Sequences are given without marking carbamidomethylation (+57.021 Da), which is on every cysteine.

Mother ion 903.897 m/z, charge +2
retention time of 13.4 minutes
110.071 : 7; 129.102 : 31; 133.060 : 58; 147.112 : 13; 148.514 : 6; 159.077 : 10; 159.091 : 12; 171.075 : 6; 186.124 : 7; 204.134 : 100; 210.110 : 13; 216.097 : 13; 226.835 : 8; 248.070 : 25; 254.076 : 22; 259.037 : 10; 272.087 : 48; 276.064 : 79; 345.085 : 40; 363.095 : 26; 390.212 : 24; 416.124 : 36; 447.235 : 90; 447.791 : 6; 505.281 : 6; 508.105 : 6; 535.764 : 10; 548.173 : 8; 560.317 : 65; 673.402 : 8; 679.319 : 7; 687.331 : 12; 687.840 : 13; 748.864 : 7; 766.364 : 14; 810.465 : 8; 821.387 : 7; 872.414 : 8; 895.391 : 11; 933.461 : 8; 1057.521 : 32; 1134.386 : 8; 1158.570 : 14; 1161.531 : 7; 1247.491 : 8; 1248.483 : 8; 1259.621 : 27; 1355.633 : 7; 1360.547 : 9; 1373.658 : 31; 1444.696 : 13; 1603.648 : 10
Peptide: DCSANTTSCHILGWGK
Estimated confidence: 99%
Other possibilities: none in contention
Modifications: only the fixed ones
Chemical formula: C74H115N23O26S2
Theoretical neutral mass: 1805.7825 Da
Explained intensity: 74%
Cleavages seen: 13 of 15
Protein: Kallikrein-6 (KLK6, Q92876)
Taxon: Homo sapiens
Neutral mass: 1805.779 Da
Residues whose order the peaks leave open: D1-C2, S8-C9
Fragment matches:
110.071	Imm-H
129.102	y1-H2O
147.112	y1
159.077	int. SA
159.091	Imm-W
186.124	y2-H2O
204.134	y2
216.097	int. NT
248.070	a2
276.064	b2
345.085	b3-H2O
363.095	b3
390.212	y3
416.124	b4-H2O
447.235	y4
548.173	b5
560.317	y5
673.402	y6
687.331	y12^2
766.364	y14^2
810.465	y7
895.391	p-NH3^2
1057.521	y9
1134.386	b10
1158.570	y10
1259.621	y11
1355.633	y12-H2O
1360.547	b12
1373.658	y12
1444.696	y13
1603.648	b14

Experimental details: Organism of origin: Homo sapiens. Digestion of the proteins employed trypsin. Ions fragmented via HCD.